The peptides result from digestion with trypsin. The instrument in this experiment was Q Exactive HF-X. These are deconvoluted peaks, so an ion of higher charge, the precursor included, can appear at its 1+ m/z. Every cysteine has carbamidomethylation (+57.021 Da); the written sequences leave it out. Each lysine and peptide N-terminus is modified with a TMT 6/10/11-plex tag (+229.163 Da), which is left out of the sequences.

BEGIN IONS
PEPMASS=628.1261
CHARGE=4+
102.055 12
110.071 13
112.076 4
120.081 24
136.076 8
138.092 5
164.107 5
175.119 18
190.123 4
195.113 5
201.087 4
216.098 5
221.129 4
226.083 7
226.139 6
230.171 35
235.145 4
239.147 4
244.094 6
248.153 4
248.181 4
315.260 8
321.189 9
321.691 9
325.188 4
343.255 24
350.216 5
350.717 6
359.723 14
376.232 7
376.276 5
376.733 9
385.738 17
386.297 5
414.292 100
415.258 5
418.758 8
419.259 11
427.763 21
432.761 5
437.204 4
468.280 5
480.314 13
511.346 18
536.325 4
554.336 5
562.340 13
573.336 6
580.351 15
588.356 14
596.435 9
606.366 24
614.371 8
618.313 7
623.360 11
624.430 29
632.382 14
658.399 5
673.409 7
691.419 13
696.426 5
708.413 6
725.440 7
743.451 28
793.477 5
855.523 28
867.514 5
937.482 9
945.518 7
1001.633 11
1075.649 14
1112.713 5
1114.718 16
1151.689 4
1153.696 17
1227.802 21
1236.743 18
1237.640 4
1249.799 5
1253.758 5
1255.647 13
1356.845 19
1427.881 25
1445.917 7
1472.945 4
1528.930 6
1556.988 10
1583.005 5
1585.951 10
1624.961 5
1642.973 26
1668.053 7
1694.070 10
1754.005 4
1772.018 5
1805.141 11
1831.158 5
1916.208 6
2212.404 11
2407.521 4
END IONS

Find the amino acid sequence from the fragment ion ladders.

Neutral mass 2508.475 Da (precursor m/z 628.1261, 4+).

y ions: C-terminus first, starting mass water plus a proton (19.018):
y1 175.119: +156.101 = R
y? 1001.633: +826.514 = an unresolved gap
y? 1114.718: +113.085 = L/I
y? 1227.802: +113.084 = L/I
y? 1356.845: +129.043 = E
y? 1427.881: +71.036 = A
y? 1528.930: +101.049 = T
y? 1585.951: +57.021 = G
y? 1642.973: +57.022 = G
y? 1772.018: +129.045 = E
From the end of the y ladder to the whole peptide (MH+): 737.46 = an unresolved gap

Take a proton (1.007) as the start and read the b series from the N-terminus:
b1 343.255: +342.248 = L/I with the terminal +229.16
b2 414.292: +71.037 = A
b3 511.346: +97.054 = P
b4 624.430: +113.084 = L/I
b6 867.514: +243.084 = possibly D + Q, or E + N, or G + W (order not shown)

Given the precursor mass, the b ion at 624.430 and the y ion at 1772.018 break bonds that are 114.04 apart: N

These singly charged ions give only part of the sequence: LAPLNEGGTAELL<gap 826.514>R. Mass does not tell L from I, so L stands for either.

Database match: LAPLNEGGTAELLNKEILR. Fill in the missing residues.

826.514 = NK[+229.1629]EIL (calculated 826.512)
Calculated mass 2508.468 Da; observed 2508.475 Da.

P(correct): 0.99
Marked peaks:
102.055: E immonium
175.119: y1
216.098: internal GGT
226.083: internal EGG-H2O
230.171: intact tag
244.094: internal EGG
315.260: a1
325.188: internal PLN
343.255: b1
386.297: a2
414.292: b2
511.346: b3
596.435: a4
624.430: b4
793.477: y12 2+
867.514: b6
1001.633: y6
1114.718: y7
1227.802: y8
1356.845: y9
1427.881: y10
1528.930: y11
1585.951: y12
1624.961: y13-H2O
1642.973: y13
1754.005: y14-H2O
1772.018: y14